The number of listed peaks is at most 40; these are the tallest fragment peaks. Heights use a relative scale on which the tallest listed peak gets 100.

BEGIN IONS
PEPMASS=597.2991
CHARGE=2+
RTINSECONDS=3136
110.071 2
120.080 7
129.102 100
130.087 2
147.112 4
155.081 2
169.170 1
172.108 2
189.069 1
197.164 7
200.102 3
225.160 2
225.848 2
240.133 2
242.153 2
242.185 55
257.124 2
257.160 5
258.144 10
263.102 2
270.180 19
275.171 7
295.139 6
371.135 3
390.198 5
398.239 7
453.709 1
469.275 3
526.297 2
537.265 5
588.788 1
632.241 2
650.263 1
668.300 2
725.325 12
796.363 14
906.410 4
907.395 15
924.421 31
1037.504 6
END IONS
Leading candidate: [+57.0215]-VIQAGMFDQK - moderate, 80% or other - very low, 20%
Observed mass: 1192.584 Da
Assigned peaks: y1 147.112; y2 275.171; y3 390.198; y4 537.265; y5 668.300; y6 725.325; y7 796.363; y8 924.421; y9 1037.504; b2 270.180; b3 398.239; b4 469.275; b5 526.297; y1-NH3 130.087; y2-H2O 257.160; y2-NH3 258.144; y8-H2O 906.410; y8-NH3 907.395; y8-H2O^2 453.709; a1 129.102; a2 242.185; precursor-NH3^2 588.788; int. QA-CO 172.108; int. GM 189.069; int. QA 200.102; int. QAG 257.124; int. FD 263.102; imm. F 120.080

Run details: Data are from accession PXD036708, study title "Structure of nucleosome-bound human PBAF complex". Origin (species): Homo sapiens. Recorded for this sample: strain: Expi293F; material: purified recombinant PBAF complex bound to acetylated nucleosome; treatment: DSS cross-linking with ADP-BeF3. Cleavage enzyme: trypsin. Which instrument and fragmentation? Q Exactive and HCD.